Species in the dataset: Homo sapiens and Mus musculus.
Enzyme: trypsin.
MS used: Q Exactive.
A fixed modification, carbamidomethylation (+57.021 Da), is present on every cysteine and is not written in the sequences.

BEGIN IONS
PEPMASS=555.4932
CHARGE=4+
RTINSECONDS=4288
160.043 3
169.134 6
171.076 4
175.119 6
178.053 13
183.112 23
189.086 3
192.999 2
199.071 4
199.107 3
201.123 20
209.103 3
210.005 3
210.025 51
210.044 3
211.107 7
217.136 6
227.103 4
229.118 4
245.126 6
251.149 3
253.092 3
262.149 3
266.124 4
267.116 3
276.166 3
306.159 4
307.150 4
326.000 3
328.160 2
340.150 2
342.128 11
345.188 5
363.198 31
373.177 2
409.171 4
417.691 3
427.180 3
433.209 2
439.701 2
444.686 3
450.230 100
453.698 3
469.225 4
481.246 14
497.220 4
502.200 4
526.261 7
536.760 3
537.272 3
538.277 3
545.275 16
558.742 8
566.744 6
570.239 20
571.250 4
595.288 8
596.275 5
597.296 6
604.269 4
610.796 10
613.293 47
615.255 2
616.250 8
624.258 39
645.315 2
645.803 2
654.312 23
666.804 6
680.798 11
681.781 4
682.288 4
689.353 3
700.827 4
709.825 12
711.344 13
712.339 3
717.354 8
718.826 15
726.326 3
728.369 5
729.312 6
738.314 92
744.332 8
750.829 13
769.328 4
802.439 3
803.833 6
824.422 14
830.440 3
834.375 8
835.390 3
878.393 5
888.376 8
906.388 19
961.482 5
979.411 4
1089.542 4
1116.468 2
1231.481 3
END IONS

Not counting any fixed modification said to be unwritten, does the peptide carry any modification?
No modifications to list.

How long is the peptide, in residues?
The peptide has 19 residues.

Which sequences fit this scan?
1. LMDHGQSHPEDIDMYSTRS [firm]

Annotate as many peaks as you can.
450.23 y_4 | 738.31 b_13^2 | 613.29 y_5 | 624.26 b_11^2 | 363.20 y_3 | 570.24 int. PEDID | 201.12 int. DI-CO | 906.39 b_8 | 342.13 int. PED | 680.80 b_12^2 | 888.38 b_8-H2O | 595.29 y_5-H2O | 744.33 y_6 | 217.14 a_2 | 729.31 b_13-H2O^2 | 245.13 y_2-NH3 | 803.83 b_14^2 | 566.74 b_10^2 | 345.19 y_3-H2O | 878.39 a_8 | 307.15 y_5^2 | 469.23 a_4 | 769.33 b_7 | 229.12 int. DI | 497.22 b_4 | 171.08 int. ST-H2O | 979.41 b_17^2 | 227.10 int. PE | 726.33 y_6-H2O | 199.11 int. PE-CO | 189.09 int. ST | 253.09 int. DH | 453.70 b_8^2 | 262.15 y_2 | 615.26 b_11-H2O^2

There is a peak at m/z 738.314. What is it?
The ion at m/z 738.314 is b_13^2, corresponding to the first 13 residues (LMDHGQSHPEDID), charge 2+.